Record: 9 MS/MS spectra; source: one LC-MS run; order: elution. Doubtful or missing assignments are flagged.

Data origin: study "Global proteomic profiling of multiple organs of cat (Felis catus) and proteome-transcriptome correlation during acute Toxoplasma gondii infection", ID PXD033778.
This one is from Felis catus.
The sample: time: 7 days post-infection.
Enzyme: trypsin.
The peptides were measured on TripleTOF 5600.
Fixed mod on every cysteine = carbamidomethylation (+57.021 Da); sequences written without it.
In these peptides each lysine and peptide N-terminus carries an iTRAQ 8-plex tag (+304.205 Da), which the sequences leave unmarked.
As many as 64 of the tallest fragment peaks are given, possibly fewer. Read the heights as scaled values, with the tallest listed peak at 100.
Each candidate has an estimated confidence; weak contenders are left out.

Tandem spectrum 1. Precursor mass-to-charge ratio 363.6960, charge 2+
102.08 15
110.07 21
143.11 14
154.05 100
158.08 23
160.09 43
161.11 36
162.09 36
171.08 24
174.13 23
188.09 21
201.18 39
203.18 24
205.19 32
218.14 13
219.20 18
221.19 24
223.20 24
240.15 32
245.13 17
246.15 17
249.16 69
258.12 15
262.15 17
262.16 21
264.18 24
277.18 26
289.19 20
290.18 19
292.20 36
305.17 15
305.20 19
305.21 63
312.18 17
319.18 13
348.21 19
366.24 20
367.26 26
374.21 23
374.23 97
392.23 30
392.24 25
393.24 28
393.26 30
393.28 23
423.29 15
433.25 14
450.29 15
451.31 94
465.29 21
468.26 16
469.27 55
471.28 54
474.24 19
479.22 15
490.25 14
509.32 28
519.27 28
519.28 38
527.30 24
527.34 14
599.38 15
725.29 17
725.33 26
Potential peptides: no peptide assigned
Measured neutral mass: 725.377 Da

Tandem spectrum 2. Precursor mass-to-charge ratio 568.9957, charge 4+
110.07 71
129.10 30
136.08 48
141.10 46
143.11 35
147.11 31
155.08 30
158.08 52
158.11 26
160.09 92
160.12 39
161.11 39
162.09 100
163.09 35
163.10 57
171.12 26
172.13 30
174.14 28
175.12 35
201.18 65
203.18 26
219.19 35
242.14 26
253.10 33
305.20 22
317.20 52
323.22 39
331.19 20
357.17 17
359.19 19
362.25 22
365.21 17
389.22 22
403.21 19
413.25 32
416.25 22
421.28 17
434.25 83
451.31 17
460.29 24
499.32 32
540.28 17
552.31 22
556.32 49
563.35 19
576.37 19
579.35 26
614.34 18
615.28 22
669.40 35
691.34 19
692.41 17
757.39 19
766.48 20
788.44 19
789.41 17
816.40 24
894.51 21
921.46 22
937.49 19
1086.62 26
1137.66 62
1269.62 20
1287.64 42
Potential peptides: none found
Measured neutral mass: 2271.954 Da

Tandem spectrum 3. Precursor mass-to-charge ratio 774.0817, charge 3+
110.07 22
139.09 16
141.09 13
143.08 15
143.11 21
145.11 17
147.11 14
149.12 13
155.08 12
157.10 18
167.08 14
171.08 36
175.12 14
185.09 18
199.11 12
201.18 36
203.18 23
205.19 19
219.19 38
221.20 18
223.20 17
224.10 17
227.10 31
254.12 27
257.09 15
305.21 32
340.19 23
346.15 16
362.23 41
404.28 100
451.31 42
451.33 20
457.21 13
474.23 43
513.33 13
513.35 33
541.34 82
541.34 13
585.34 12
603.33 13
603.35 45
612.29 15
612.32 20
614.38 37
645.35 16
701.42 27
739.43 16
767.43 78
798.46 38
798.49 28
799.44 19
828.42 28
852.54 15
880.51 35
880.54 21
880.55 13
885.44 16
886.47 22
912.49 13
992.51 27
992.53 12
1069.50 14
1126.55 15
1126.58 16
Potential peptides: no reliable match
Measured neutral mass: 2319.223 Da

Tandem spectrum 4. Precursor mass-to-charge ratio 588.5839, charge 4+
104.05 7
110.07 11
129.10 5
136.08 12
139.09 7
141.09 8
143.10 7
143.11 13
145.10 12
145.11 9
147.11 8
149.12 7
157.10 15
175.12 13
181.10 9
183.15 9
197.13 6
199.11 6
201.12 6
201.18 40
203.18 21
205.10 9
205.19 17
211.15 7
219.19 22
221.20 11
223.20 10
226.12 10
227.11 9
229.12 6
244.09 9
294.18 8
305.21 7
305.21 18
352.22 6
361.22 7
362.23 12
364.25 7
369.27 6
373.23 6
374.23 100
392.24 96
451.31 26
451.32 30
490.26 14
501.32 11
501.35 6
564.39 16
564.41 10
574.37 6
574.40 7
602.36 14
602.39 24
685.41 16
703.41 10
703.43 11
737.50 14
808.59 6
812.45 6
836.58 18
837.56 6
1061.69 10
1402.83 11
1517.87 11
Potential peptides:
  SPLTMDQIRPNTELK: 90%
Molecular formula: C88[13C]14H175N27[15N]2O31S
Source protein: Ubiquitin conjugation factor E4 (UBE4A, A0ABI8A8P0)
Protein positions: 1041-1055
Measured neutral mass: 2350.306 Da
Residues whose order the peaks leave open: P2-L3, Q7-E13
Peak identities: 104.05 is immonium M | 305.21 is whole tag | 364.25 is a1 | 392.24 is b1 | 451.32 is y1 | 564.41 is y2 | 574.40 is a3 | 602.39 is b3 | 685.41 is b4-H2O | 703.43 is b4 | 1402.83 is y9 | 1517.87 is y10

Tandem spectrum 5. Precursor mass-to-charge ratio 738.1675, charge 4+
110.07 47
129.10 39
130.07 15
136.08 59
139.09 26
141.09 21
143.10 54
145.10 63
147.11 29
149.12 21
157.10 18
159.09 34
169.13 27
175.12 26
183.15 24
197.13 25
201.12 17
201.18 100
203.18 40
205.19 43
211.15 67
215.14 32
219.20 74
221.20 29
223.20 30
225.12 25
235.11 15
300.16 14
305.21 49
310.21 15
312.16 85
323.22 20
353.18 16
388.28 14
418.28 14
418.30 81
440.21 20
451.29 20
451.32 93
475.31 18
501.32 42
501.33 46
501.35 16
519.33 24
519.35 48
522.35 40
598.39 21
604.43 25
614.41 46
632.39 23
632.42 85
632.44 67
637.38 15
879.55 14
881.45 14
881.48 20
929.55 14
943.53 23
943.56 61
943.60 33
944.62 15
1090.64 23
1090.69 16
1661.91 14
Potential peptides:
  ITLPVDFVTAEKFDENAK: 85%
Molecular formula: C114[13C]21H217N30[15N]3O39
Source protein: Phosphoglycerate kinase (PGK1, A0ABI7VS88)
Protein positions: 280-297
Measured neutral mass: 2948.641 Da
Residues whose order the peaks leave open: P4-D6, V8-N16
Peak identities: 305.21 is whole tag | 312.16 is internal-PVD | 418.30 is b1 | 451.32 is y1 | 501.33 is b2-H2O | 519.35 is b2 | 522.35 is y2 | 604.43 is a3 | 614.41 is b3-H2O | 632.42 is b3 | 943.56 is b6 | 1090.64 is b7

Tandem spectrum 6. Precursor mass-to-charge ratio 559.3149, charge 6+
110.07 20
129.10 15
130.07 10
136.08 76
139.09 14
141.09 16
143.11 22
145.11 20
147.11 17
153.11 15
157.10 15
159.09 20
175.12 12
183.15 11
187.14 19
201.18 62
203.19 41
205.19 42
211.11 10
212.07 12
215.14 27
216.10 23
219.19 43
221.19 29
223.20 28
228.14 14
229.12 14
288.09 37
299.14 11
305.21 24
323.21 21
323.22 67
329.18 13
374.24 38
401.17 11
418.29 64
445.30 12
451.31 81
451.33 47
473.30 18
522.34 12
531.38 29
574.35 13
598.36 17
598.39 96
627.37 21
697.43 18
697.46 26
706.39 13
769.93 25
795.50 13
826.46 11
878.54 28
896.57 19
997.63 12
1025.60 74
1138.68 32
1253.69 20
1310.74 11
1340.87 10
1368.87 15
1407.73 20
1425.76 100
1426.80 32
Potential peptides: not identified
Measured neutral mass: 3349.846 Da

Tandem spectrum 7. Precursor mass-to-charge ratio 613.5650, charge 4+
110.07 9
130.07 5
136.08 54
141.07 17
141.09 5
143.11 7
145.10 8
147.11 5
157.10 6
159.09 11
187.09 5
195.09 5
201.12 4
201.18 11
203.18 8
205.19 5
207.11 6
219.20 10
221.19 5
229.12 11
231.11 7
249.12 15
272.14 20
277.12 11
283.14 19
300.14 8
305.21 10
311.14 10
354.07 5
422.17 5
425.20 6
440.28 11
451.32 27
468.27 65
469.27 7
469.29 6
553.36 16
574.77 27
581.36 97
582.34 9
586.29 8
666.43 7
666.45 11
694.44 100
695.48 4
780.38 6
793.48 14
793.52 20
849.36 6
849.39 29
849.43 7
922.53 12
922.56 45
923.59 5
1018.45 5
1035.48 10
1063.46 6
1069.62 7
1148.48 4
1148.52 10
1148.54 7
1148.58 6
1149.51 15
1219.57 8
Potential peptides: none found
Measured neutral mass: 2450.231 Da

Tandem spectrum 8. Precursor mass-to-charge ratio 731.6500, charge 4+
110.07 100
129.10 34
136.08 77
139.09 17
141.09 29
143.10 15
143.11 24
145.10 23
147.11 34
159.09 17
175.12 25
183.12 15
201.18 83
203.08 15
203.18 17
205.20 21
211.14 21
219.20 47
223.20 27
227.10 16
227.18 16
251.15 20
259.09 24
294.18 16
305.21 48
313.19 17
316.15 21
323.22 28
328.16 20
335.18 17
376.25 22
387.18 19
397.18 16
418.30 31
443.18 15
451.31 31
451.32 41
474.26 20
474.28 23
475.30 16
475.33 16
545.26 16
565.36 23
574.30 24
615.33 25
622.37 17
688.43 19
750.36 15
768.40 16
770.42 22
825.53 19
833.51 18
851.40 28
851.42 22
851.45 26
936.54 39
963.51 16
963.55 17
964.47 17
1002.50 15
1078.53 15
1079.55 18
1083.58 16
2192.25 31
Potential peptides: unassigned
Measured neutral mass: 2922.571 Da

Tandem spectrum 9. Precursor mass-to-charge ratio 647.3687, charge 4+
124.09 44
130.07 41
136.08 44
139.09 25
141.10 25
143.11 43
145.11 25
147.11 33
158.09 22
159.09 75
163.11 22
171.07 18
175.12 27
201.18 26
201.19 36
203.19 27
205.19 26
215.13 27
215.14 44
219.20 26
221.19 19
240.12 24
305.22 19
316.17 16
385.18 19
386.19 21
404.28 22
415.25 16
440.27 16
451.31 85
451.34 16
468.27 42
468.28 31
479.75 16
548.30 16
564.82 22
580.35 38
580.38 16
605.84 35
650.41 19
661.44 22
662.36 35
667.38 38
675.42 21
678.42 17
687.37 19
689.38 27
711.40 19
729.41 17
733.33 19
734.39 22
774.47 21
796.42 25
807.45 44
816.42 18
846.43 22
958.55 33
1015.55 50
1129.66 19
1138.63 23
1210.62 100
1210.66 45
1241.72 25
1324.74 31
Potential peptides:
  RLEAAYSDLLQLLESEK: 90%
Molecular formula: C101[13C]14H192N28[15N]2O36
Source protein: Tubulin-specific chaperone A (TBCA, A0ABI7YUD5)
Protein positions: 70-86
Measured neutral mass: 2585.446 Da
Residues whose order the peaks leave open: R1-A4, A5-S7, L10-L13
Peak identities: 136.08 is immonium Y | 451.31 is y1 | 548.30 is b7^2 | 580.35 is y2 | 662.36 is b9^2 | 667.38 is y3 | 774.47 is b4 | 796.42 is y4 | 1210.62 is b8